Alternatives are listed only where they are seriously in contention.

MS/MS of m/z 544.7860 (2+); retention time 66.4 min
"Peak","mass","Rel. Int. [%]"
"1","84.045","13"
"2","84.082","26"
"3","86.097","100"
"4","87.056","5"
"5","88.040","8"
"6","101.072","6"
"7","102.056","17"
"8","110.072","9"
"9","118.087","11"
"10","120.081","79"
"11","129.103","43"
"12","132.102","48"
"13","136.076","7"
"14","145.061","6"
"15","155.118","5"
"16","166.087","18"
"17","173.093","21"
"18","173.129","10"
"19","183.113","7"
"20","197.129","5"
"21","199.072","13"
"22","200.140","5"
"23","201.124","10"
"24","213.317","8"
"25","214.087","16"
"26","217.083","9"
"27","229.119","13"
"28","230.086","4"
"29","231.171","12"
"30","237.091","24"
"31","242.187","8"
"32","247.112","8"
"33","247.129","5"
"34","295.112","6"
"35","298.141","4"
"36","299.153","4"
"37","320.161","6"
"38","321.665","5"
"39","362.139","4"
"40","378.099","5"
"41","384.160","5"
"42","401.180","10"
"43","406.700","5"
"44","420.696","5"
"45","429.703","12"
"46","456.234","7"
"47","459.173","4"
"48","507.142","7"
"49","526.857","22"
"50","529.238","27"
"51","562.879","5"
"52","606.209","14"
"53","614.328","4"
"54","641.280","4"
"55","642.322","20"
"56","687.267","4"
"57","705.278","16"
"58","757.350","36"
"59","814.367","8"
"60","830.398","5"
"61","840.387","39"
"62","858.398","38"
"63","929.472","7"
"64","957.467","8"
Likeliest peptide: REDQLDTVL
Estimated confidence: near certain
Modifications: none
Chemical formula: C45H77N13O18
Share of listed intensity explained: 45%
Bond coverage: 6 of 8
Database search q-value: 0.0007
From protein: Integrator complex subunit 4 (INTS4, Q96HW7)
Measured neutral mass: 1087.557 Da
Peak identities: imm. E-18 at 84.045, imm. L/I at 86.097, imm. D at 88.040, imm. Q at 101.072, imm. E at 102.056, y1 at 132.102, y2 at 231.171, b5^2 at 321.665, b3 at 401.180, b7-18^2 at 420.696, b7^2 at 429.703, b4 at 529.238, a5 at 614.328, b5 at 642.322, b6 at 757.350, a7 at 830.398, b7-18 at 840.387, b7 at 858.398, a8 at 929.472, b8 at 957.467

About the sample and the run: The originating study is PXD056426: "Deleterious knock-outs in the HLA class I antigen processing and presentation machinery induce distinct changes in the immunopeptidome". Sample organism: Homo sapiens. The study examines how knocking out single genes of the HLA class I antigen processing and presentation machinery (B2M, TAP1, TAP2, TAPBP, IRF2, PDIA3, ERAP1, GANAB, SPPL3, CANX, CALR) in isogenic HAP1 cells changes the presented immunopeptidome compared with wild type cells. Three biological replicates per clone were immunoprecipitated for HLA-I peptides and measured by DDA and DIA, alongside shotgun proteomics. Conditions of this sample: strain: HAP1; material: cultured cells; extract: HLA class I immunopeptides (W6/32 immunoprecipitation). Which protease was used? None; the peptides were measured undigested. Fragment spectra were generated by HCD and measured on Q Exactive HF.